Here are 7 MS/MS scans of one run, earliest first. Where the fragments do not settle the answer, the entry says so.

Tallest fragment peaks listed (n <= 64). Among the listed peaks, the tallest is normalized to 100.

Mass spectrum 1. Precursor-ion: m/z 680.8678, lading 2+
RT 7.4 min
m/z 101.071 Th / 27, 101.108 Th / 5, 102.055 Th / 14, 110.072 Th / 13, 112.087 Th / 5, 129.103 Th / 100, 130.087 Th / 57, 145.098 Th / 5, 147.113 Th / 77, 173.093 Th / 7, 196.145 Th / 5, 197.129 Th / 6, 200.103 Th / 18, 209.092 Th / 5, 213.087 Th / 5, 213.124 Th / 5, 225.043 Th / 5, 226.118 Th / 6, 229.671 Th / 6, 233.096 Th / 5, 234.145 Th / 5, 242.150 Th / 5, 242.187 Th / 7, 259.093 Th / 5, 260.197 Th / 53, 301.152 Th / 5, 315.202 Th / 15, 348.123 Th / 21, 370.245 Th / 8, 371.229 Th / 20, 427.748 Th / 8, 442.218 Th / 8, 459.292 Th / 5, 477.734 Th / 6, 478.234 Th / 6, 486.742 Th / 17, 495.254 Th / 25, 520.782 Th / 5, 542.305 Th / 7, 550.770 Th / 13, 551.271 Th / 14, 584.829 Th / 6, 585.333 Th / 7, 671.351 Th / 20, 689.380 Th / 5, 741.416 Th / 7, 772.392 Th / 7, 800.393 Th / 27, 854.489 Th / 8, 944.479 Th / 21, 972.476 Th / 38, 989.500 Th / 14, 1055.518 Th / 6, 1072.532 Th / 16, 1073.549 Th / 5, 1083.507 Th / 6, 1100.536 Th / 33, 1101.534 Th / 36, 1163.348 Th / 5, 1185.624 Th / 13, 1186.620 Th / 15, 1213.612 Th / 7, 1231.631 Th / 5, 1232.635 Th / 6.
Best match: RKQEEETAQLK isolated at M+1
Chance of being right: 99%
Matched intensity: 78%
Bonds covered: 7 of 10
Neutral mass: 1359.721 Da (M+1 peak)
Peak assignments: 101.071 imm. Q; 101.108 imm. K; 102.055 imm. E; 112.087 imm. R-NH3; 129.103 y_1-H2O; 130.087 y_1-NH3; 145.098 internal TA-CO; 147.113 y_1; 173.093 internal TA; 200.103 internal AQ; 242.150 internal QL; 242.187 y_2-H2O; 259.093 internal EE; 260.197 y_2; 301.152 internal TAQ; 370.245 y_3-H2O; 371.229 y_3-NH3; 442.218 b_7-H2O++; 459.292 y_4; 477.734 b_8-H2O++; 478.234 b_8-H2O++ isotope; 486.742 b_8++; 542.305 b_4; 550.770 b_9++; 551.271 b_9++ isotope; 671.351 b_5; 689.380 y_6; 772.392 a_6; 800.393 b_6; 944.479 a_8; 972.476 b_8; 1072.532 a_9; 1083.507 b_9-NH3; 1100.536 b_9; 1101.534 b_9 isotope; 1185.624 a_10; 1186.620 a_10 isotope; 1213.612 b_10

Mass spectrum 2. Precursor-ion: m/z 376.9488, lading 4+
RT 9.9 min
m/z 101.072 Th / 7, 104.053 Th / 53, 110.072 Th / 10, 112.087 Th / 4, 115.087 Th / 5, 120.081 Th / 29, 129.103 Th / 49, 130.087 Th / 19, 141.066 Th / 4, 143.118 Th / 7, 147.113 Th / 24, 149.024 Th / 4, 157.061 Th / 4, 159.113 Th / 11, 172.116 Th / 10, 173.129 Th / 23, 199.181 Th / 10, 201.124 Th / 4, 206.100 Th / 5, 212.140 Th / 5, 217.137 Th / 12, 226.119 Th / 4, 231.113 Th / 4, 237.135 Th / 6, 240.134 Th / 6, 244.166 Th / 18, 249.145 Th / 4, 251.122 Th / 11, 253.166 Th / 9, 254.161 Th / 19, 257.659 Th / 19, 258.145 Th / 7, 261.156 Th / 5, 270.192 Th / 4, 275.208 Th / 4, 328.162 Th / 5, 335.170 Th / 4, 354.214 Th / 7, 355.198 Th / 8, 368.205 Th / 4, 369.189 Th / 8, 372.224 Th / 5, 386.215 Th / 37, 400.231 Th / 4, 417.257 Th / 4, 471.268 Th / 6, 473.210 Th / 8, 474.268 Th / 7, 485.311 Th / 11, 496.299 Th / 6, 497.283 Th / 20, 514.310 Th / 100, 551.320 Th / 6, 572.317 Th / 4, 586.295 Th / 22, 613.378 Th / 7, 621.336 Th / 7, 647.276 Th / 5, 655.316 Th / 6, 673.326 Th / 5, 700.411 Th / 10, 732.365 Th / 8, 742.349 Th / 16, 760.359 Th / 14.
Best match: MLRSNDSSVPRNK isolated at M+1
Chance of being right: 99%
Matched intensity: 46%
Bonds covered: 6 of 12
Neutral mass: 1503.766 Da (M+1 peak)
Peak assignments: 104.053 imm. M; 112.087 imm. R-NH3; 129.103 y_1-H2O; 130.087 y_1-NH3; 147.113 y_1; 217.137 a_2; 249.145 y_4-NH3++; 257.659 y_4++; 261.156 y_2; 368.205 internal PRN; 400.231 y_3-NH3; 417.257 y_3; 471.268 internal LRSN; 473.210 internal RSND; 496.299 y_4-H2O; 497.283 y_4-NH3; 514.310 y_4; 613.378 y_5; 700.411 y_6

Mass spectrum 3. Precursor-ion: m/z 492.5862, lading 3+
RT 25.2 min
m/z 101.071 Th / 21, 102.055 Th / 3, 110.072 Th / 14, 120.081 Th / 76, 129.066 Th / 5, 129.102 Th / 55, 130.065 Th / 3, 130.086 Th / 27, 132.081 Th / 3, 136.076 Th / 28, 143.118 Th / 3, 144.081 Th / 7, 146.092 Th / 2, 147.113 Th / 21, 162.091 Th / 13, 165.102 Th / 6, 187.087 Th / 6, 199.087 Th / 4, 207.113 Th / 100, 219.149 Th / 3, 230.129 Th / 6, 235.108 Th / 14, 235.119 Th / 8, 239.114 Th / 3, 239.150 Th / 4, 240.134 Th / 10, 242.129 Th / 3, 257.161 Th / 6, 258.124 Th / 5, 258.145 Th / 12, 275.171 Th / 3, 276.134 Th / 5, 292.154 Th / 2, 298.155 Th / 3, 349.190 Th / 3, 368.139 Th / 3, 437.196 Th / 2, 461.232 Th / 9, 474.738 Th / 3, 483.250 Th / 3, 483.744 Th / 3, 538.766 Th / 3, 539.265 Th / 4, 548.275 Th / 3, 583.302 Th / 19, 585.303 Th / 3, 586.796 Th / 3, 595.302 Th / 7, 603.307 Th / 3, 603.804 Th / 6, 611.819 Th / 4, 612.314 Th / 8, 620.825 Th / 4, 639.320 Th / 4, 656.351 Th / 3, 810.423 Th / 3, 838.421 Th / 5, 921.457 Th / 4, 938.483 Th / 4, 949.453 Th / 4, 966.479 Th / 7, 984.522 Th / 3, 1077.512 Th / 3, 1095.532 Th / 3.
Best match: SFQQKRDYFQK isolated at M+1
Chance of being right: 99%
Matched intensity: 64%
Bonds covered: 5 of 10
Neutral mass: 1474.737 Da (M+1 peak)
Peak assignments: 101.071 imm. Q; 120.081 imm. F; 129.102 y_1-H2O; 130.086 y_1-NH3; 136.076 imm. Y; 147.113 y_1; 207.113 a_2; 235.108 b_2; 257.161 y_2-H2O; 258.145 y_2-NH3; 275.171 y_2; 276.134 internal FQ; 585.303 y_4; 611.819 y_9-H2O++; 612.314 y_9-NH3++; 620.825 y_9++; 838.421 y_6-H2O; 984.522 y_7

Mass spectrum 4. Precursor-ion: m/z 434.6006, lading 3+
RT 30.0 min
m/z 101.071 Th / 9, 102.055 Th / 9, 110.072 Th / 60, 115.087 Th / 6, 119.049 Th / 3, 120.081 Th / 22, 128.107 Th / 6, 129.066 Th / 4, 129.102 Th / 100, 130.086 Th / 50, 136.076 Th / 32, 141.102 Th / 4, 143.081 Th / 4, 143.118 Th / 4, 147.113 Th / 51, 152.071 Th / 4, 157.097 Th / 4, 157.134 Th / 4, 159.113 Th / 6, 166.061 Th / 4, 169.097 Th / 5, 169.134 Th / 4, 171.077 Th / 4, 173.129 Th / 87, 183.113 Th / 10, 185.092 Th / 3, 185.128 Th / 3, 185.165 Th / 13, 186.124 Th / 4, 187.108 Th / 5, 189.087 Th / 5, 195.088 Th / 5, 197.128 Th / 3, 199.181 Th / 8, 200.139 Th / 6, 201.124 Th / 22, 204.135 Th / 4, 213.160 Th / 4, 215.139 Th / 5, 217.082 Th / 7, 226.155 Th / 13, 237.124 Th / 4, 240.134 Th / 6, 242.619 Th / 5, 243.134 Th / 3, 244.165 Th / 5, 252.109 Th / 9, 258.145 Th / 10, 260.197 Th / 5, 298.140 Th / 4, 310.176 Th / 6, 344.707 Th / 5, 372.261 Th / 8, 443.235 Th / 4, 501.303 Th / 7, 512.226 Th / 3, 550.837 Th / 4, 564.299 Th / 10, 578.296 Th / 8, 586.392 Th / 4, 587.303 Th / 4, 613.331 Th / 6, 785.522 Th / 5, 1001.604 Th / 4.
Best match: SLVSEAKLTPKK isolated at M+1
Chance of being right: 98%
Matched intensity: 50%
Bonds covered: 7 of 11
Neutral mass: 1300.780 Da (M+1 peak)
Peak assignments: 102.055 imm. E; 129.102 y_1-H2O; 130.086 y_1-NH3; 147.113 y_1; 173.129 a_2; 183.113 b_2-H2O; 201.124 b_2; 372.261 y_3; 501.303 y_9++; 550.837 y_10++; 586.392 y_5; 587.303 b_6; 785.522 y_7; 1001.604 y_9

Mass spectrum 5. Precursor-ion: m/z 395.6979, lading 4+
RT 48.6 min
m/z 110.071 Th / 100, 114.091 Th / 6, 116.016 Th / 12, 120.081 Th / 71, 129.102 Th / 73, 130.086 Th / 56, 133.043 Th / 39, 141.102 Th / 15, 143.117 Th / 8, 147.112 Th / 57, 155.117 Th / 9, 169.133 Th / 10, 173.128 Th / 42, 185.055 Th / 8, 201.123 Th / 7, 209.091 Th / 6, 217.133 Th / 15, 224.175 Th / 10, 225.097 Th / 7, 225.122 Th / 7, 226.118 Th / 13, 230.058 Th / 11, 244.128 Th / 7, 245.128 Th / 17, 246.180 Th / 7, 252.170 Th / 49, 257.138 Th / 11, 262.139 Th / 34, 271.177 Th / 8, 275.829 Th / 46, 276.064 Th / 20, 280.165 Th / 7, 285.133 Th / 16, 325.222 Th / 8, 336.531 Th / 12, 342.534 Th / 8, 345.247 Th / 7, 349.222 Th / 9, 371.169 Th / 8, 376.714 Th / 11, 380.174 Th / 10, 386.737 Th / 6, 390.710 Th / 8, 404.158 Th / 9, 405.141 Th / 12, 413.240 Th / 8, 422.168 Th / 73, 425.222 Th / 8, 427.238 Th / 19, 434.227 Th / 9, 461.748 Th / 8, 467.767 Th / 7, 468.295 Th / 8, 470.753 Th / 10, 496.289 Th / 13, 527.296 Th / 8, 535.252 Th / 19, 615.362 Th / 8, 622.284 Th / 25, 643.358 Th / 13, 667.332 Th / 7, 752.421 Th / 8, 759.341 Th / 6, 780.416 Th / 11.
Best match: [+57.0215]-MIKPFFHSLC[+57.0215]DK
Chance of being right: 65%
Runners-up: MIK[+57.0215]PFFHSLC[+57.0215]DK (prob. 10%)
Neutral mass: 1578.762 Da
Peak assignments for the first candidate: 110.071 imm. H; 120.081 imm. F; 129.102 y_1-H2O; 130.086 y_1-NH3; 133.043 imm. C(cam); 147.112 y_1; 173.128 internal SL-CO; 201.123 internal SL; 217.133 internal PF-CO; 225.097 internal HS; 244.128 y_2-H2O; 245.128 internal PF; 257.138 internal FH-CO; 262.139 y_2; 276.064 internal C[+57.0215]D; 285.133 internal FH; 371.169 y_6-H2O++; 380.174 y_6++; 404.158 y_3-H2O; 405.141 y_3-NH3; 422.168 y_3; 527.296 b_4; 535.252 y_4; 622.284 y_5; 759.341 y_6

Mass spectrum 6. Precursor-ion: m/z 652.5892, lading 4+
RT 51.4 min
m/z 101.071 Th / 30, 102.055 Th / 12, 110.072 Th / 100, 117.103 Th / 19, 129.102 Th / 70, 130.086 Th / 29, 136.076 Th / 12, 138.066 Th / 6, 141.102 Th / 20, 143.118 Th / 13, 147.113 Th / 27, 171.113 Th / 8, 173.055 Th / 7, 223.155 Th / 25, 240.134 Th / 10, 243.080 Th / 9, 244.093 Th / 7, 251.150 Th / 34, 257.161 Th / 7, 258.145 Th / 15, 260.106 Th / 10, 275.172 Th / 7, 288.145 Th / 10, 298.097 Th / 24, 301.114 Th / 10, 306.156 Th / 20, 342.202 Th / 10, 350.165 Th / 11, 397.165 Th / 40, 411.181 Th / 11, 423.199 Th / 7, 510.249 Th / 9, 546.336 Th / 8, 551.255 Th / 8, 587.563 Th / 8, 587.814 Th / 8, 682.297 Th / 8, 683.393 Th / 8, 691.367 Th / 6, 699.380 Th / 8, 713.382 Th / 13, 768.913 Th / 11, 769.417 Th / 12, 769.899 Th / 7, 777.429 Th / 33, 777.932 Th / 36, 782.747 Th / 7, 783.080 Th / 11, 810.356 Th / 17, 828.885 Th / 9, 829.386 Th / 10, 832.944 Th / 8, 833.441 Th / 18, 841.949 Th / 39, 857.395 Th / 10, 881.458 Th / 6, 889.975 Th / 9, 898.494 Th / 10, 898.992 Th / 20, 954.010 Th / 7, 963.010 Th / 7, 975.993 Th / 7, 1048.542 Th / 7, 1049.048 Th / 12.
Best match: VC[+57.0215]HLGDQLEGVNTPRQRAVEAQK isolated at M+2
Chance of being right: 90%
Matched intensity: 76%
Bonds covered: 10 of 22
Neutral mass: 2606.328 Da (M+2 peak)
Peak assignments: 101.071 imm. Q; 102.055 imm. E; 110.072 imm. H; 129.102 y_1-H2O; 130.086 y_1-NH3; 143.118 internal LG-CO; 147.113 y_1; 171.113 internal LG; 173.055 internal GD; 223.155 internal HL-CO; 244.093 internal DQ; 251.150 internal HL; 257.161 y_2-H2O; 258.145 y_2-NH3; 260.106 b_2; 275.172 y_2; 298.097 internal C[+57.0215]H; 301.114 internal GDQ; 397.165 b_3; 411.181 internal C[+57.0215]HL; 423.199 internal HLGD; 510.249 b_4; 682.297 b_6; 699.380 y_12++; 768.913 y_14-NH3++; 769.417 y_14-NH3++ isotope; 777.429 y_14++; 777.932 y_14++ isotope; 782.747 y_21+++; 783.080 y_21+++ isotope; 810.356 b_7; 832.944 y_15-H2O++; 833.441 y_15-NH3++; 841.949 y_15++; 889.975 y_16-NH3++; 898.494 y_16++; 898.992 y_16++ isotope; 954.010 y_17-NH3++; 1048.542 y_19++; 1049.048 y_19++ isotope

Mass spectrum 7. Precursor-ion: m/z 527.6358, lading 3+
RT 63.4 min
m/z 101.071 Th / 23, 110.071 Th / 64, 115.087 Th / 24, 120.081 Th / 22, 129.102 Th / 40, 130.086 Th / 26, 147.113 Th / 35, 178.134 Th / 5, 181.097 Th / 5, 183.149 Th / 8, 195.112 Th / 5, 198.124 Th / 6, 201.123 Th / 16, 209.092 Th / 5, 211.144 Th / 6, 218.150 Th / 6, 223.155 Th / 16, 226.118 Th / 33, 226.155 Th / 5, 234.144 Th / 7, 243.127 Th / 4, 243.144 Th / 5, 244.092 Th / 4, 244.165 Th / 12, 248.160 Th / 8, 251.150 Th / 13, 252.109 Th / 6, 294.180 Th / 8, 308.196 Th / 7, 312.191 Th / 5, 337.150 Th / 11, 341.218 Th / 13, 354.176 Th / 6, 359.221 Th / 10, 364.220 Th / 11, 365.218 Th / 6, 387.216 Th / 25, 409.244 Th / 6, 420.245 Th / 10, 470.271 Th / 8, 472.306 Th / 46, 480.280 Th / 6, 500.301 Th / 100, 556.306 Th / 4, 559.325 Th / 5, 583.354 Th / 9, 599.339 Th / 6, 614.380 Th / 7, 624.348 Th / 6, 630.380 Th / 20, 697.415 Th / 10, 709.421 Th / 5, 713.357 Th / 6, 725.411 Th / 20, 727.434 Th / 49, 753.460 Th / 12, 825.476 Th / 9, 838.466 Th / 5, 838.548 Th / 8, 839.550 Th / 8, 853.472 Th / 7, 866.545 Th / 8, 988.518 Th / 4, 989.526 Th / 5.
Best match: RMVIPQQPPLTATK isolated at M+1
Chance of being right: 90%
Matched intensity: 55%
Bonds covered: 8 of 13
Neutral mass: 1579.886 Da (M+1 peak)
Peak assignments: 101.071 imm. Q; 129.102 y_1-H2O; 130.086 y_1-NH3; 147.113 y_1; 248.160 y_2; 294.180 internal PLT-H2O; 308.196 internal PPL; 312.191 internal PLT; 354.176 internal PQQ; 359.221 a_3; 364.220 y_7++; 387.216 b_3; 409.244 internal PPLT; 420.245 y_4; 472.306 a_4; 480.280 internal PPLTA; 500.301 b_4; 630.380 y_6; 697.415 a_6; 709.421 y_7-H2O; 725.411 b_6; 727.434 y_7; 825.476 a_7; 838.466 y_8-NH3; 853.472 b_7

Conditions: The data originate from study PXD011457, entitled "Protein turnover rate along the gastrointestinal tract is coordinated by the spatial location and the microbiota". The sample was sourced from Mus musculus. Sample details: fraction: SAX fraction pH 11. The proteins underwent trypsin digestion. Tandem mass spectra were obtained by HCD.